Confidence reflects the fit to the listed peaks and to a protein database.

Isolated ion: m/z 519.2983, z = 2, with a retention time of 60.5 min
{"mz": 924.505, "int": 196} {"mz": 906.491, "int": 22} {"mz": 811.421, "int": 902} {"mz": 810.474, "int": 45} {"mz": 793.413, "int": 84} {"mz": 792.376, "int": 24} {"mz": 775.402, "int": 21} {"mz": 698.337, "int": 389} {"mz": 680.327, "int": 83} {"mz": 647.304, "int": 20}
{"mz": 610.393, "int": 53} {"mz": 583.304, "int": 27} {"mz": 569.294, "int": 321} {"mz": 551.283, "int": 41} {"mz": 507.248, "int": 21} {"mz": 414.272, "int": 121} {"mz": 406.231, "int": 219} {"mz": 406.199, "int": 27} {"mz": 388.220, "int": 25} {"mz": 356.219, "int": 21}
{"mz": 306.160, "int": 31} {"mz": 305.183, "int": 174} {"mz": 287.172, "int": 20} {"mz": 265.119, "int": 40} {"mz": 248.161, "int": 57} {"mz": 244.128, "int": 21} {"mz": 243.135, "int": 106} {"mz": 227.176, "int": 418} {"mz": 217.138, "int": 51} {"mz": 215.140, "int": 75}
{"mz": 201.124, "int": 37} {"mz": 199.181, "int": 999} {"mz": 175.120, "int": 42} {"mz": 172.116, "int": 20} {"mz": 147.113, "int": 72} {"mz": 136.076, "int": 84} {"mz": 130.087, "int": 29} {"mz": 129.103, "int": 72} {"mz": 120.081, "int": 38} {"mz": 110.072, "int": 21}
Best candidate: LLLEYTGTK - 99%
Chemical formula: C48H80N10O15
Theoretical neutral mass: 1036.5805 Da
Mass error: +1.5 ppm
Share of listed intensity explained: 89%
Bonds covered: 8 of 8
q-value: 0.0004
Observed mass: 1036.582 Da
Order not shown by the fragments: none
Marked peaks:
- y1, 147.113
- y2, 248.161
- y3, 305.183
- y4, 406.231
- y5, 569.294
- y6, 698.337
- y7, 811.421
- y8, 924.505
- b2, 227.176
- y1-H2O, 129.103
- y1-NH3, 130.087
- y3-H2O, 287.172
- y4-H2O, 388.220
- y5-H2O, 551.283
- y6-H2O, 680.327
- y7-H2O, 793.413
- y8-H2O, 906.491
- a2, 199.181
- int. LE-CO, 215.140
- int. LE, 243.135
- int. YT, 265.119
- int. LLE, 356.219
- int. LEY, 406.199
- int. LEYT, 507.248
- immonium Y, 136.076

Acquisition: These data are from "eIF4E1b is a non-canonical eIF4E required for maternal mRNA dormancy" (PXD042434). Taxonomy: Danio rerio. The peptides come from proteins digested with trypsin. Fragmentation: HCD.